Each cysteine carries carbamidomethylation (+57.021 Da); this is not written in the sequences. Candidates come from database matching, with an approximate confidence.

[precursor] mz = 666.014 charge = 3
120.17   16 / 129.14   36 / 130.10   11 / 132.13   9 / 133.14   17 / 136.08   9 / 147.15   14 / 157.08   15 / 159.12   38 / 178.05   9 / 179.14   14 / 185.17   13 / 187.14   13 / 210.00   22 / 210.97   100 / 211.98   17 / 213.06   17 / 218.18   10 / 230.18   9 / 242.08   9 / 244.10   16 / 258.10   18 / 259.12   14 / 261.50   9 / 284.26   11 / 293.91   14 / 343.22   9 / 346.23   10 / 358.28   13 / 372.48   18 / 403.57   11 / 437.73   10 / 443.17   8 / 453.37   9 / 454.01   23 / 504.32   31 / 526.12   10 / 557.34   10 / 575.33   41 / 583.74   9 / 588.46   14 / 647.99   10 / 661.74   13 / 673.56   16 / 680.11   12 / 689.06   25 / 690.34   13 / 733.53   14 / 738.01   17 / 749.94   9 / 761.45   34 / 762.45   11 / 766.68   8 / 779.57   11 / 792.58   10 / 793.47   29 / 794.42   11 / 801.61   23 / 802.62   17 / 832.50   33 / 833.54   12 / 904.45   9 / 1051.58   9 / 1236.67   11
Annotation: 147.15: y1 +K | 588.46: y5 | 453.37: y8²⁺ +GFL | 258.10: b2 +EK | 779.57: b6 | 129.14: y1-H2O | 761.45: b6-H2O | 230.18: a2 | 120.17: Imm-F | 762.45: b6-H2O+i
Candidates:
1) EKCFLTQLAGFLANQQK (0.65)
2) anything else (0.35)
Precursor neutral mass: 1995.020 Da

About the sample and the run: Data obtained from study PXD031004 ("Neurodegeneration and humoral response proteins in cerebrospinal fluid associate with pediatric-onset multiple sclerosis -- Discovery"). Sample origin: Homo sapiens. Experimental condition: material: cerebrospinal fluid; time: first demyelinating attack. Enzyme: trypsin. Mass spectrometer used: Orbitrap Fusion. The fragment scans are low resolution (about ±0.5 m/z).